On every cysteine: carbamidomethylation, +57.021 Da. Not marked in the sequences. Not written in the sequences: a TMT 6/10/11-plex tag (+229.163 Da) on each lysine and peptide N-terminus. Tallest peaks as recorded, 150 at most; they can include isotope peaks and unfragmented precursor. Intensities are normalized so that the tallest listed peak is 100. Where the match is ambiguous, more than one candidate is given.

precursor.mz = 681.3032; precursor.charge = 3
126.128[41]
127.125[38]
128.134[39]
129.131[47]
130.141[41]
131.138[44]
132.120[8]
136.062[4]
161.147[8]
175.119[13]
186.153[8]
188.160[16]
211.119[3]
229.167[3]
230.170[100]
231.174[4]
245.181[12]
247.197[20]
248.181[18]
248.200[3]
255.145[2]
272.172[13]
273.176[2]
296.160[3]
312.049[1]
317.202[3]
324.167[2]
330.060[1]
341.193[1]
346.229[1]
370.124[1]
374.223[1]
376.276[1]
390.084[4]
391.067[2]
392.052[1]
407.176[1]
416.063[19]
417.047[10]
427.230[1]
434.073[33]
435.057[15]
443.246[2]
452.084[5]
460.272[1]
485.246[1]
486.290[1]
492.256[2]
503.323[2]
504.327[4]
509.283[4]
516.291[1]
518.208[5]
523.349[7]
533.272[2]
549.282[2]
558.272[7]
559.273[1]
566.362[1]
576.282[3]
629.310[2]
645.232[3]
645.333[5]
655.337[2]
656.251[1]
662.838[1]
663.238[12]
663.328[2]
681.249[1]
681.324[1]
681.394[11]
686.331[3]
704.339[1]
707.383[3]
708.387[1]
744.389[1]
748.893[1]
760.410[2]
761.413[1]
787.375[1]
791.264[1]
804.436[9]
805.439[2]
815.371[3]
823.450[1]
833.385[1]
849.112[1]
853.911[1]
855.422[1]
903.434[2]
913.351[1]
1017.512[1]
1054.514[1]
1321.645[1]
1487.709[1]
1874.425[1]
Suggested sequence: SGS(+79.97)DAGEARPPTPAS(+79.97)PR
Confidence: likely
Other possibilities: SGS(+79.97)DAGEARPPT(+79.97)PASPR (unlikely)
Source protein: Signal-induced proliferation-associated protein 1 (SIPA1, Q96FS4)
Species: Homo sapiens
Marked peaks (best match): 175.119 (y(1)), 272.172 (y(2)), 317.202 (b(1)), 374.223 (b(2)), 656.251 (b(4)), 913.351 (b(7)), 255.145 (y(2)-NH3), 341.193 (y(3)-H3PO4), 509.283 (y(5)-H3PO4), 707.383 (y(7)-H3PO4), 804.436 (y(8)-H3PO4), 516.291 (y(10)-H3PO4++), 443.246 (b(3)-H3PO4), 558.272 (b(4)-H3PO4), 629.310 (b(5)-H3PO4), 686.331 (b(6)-H3PO4), 815.371 (b(7)-H3PO4), 346.229 (a(2)), 230.170 (tag ion), 126.128 (reporter), 127.125 (reporter), 128.134 (reporter), 129.131 (reporter), 130.141 (reporter), 131.138 (reporter), 231.174 (tag ion M+1), 273.176 (y(2) M+1), 559.273 (b(4)-H3PO4 M+1), 708.387 (y(7)-H3PO4 M+1), 805.439 (y(8)-H3PO4 M+1)

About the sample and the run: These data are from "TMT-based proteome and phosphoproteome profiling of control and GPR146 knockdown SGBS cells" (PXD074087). Species: Homo sapiens. Experimental condition: strain: SGBS; material: preadipocyte cells; extract: TiO2-enriched phosphopeptides; multiplexed conditions: control and GPR146 knockdown, 3 replicates each. Proteolysis: trypsin. Fragmentation by HCD; spectra measured on Orbitrap Fusion Lumos.